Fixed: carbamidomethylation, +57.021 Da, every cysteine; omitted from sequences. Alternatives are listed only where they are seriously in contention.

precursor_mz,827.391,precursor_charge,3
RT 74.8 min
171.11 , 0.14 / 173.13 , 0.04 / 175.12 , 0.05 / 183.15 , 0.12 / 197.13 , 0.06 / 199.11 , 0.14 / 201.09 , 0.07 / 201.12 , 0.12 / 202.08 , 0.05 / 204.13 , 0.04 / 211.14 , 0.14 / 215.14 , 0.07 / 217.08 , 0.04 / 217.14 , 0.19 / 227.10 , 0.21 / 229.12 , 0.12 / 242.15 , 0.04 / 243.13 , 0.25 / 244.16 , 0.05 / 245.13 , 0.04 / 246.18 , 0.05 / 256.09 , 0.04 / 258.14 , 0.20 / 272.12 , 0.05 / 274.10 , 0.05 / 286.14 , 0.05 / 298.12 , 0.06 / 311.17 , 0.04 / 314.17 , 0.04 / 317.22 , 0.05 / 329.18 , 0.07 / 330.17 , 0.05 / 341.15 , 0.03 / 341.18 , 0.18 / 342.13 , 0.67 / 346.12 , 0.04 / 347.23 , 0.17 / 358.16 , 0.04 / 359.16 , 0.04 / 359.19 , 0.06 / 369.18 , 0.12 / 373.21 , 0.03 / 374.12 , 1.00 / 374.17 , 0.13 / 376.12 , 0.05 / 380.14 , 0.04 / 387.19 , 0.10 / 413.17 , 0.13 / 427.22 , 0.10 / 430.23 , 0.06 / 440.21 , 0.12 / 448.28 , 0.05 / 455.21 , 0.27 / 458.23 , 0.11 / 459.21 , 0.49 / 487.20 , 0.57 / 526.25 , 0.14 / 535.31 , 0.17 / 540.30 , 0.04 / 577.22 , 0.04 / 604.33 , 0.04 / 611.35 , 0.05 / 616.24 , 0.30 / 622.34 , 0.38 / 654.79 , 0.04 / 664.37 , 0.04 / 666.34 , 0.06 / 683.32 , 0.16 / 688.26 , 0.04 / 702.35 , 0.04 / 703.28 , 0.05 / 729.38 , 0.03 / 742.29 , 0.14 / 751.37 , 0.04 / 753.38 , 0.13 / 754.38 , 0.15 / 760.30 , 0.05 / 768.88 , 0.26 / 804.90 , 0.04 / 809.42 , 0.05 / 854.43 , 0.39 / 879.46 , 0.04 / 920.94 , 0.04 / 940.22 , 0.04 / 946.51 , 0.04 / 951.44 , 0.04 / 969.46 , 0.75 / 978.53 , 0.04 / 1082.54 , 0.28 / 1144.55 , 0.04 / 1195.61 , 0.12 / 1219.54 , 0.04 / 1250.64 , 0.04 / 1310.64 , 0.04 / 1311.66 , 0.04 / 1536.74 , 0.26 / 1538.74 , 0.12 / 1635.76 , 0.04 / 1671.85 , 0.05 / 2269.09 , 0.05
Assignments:
246.18,y2 +VK
347.23,y3 +T
448.28,y4 +T
535.31,y5 +S
622.34,y6 +S
753.38,y7 +M
854.43,y8 +T
969.46,y9 +D
1082.54,y10 +L
1195.61,y11 +L
1310.64,y12 +D
1536.74,y14 +PE
768.88,y14++
374.12,b3 +[-17.0265]-QMM
487.20,b4 +I
616.24,b5 +E
703.28,b6 +S
760.30,b7 +G
604.33,y6-H2O
951.44,y9-H2O
742.29,b7-H2O
346.12,a3
459.21,a4
171.11,int(GI)
173.13,int(TV-CO)
199.11,int(PE-CO)
201.12,int(TV)
215.14,int(IE-CO)
217.08,int(ES)
217.14,int(MI-CO)
227.10,int(PE)
229.12,int(DL)
242.15,int(GIA)
243.13,int(IE)
245.13,int(MI)
256.09,int(ESG-H2O)
258.14,int(SGI)
274.10,int(ESG)
329.18,int(SGIA)
330.17,int(IES)
342.13,int(PED)
358.16,int(EDL)
374.17,int(MIE)
387.19,int(IESG)
413.17,int(APED)
455.21,int(PEDL)
683.32,int(PEDLLD)
1311.66,y12 iso1
Ranking:
- [-17.0265]-QMMIESGIAPEDLLDTMSSTTVK: 0.99
Mods: cyclisation to pyroglutamate on the N-terminus
Chemical formula: C104H174N24O39S3
Calculated mass: 2479.1532 Da
Intensity explained: 74%
Bonds covered: 17 of 22
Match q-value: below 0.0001
Protein's organism: Aliivibrio salmonicida
Stretches of unproven order: Q1-M3, I8-A9, P10-E11, V22-K23

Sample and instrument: The sample originates from Aliivibrio salmonicida LFI1238. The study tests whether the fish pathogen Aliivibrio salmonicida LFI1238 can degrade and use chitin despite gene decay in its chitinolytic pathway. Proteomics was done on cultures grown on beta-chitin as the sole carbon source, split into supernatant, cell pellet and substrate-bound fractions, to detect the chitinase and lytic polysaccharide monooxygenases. Experimental condition: strain: LFI1238; medium: minimal medium with 1% beta-chitin as sole carbon source; time: mid-exponential phase. The proteins underwent trypsin digestion. Precursors were fragmented using HCD; instrument: Q Exactive.